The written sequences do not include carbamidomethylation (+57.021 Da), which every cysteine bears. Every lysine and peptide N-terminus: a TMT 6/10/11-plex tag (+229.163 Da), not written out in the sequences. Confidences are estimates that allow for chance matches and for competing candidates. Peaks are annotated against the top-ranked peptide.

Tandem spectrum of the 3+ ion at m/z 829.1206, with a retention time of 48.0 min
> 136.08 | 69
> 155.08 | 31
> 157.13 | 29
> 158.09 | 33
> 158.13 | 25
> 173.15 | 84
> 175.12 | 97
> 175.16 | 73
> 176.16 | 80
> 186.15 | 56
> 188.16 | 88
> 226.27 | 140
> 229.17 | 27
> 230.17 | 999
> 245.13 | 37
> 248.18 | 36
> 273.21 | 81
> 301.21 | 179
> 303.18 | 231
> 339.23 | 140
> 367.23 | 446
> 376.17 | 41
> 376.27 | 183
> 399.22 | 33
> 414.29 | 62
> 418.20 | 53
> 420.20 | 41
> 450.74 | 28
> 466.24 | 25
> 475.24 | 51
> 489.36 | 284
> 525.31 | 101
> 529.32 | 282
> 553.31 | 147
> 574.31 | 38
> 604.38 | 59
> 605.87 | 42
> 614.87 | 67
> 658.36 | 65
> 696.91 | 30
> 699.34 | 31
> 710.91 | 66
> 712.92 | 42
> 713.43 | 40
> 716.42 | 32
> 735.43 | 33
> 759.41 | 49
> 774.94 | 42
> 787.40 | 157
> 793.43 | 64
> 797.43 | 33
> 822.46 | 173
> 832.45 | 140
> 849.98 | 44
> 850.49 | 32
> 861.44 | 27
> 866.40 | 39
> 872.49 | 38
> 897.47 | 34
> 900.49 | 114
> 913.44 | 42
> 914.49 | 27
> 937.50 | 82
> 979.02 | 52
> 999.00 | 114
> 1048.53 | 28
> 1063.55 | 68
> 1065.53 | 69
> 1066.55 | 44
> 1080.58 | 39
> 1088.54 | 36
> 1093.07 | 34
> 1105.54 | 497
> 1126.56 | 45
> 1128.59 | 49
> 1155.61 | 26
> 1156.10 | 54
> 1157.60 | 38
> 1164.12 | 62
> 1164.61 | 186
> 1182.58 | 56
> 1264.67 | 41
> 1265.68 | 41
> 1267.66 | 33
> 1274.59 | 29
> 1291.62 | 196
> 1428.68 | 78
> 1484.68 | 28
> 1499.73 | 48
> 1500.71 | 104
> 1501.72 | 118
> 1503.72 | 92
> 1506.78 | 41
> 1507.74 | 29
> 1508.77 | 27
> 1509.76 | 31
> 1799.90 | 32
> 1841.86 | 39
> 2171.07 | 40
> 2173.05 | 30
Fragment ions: 376.27 y1; 489.36 y2; 604.38 y3; 735.43 y4; 822.46 y5; 937.50 y6; 1065.53 y7; 793.43 y9++; 849.98 y10++; 914.49 y11++; 979.02 y12++; 1093.07 y14++; 301.21 b1; 414.29 b2; 529.32 b3; 658.36 b4; 787.40 b5; 900.49 b6; 1063.55 b7; 710.91 b8++; 774.94 b9++; 832.45 b10++; 999.00 b13++; 1048.53 y7-NH3; 273.21 a1; 759.41 a5; 872.49 a6; 136.08 immonium Y; 230.17 whole tag
Possible peptides:
  ALDEELYKQDSMDLK, 99%
PTMs: only the fixed ones
Elemental formula: C101[13C]12H184N21[15N]3O35S
Theoretical neutral mass: 2484.3390 Da
Precursor mass error: +0.4 ppm
Bonds covered: 14 of 14
Source protein: Glutamine--fructose-6-phosphate aminotransferase [isomerizing] 2 (GFPT2, O94808)
Protein positions: 65-79
Observed mass: 2484.340 Da

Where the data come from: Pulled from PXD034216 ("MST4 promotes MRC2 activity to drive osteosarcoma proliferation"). Source organism: Homo sapiens. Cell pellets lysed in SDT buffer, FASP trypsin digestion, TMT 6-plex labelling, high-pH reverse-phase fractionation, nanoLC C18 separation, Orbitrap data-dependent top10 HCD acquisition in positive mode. The sample: strain: SaOS-2; material: osteosarcoma cells; tmt mix: MST4 overexpression and empty vector control, three replicates each. Protein digestion was performed with trypsin. Which instrument and fragmentation? Orbitrap Fusion and HCD.